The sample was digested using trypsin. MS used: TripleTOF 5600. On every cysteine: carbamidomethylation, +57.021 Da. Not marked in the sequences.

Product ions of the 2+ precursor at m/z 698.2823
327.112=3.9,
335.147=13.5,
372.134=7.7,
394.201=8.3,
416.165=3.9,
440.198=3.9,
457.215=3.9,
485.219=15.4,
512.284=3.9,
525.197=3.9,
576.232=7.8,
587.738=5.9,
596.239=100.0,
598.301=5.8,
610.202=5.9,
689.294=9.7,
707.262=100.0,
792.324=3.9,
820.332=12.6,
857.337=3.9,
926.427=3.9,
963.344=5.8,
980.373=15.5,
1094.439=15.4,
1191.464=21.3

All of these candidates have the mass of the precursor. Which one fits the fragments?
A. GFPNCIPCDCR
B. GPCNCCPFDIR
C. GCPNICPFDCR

Answer: A
Count the b and y ions that match: 10 for A, 0 for B and 1 for C.

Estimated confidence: almost certain, 99%
What each peak is: 335.147 [y2], 610.202 [y4], 707.262 [y5], 820.332 [y6], 980.373 [y7], 1094.439 [y8], 1191.464 [y9], 596.239 [y9++], 576.232 [b5], 689.294 [b6], 963.344 [y7-NH3], 372.134 [internal-PNC], 485.219 [internal-PNCI]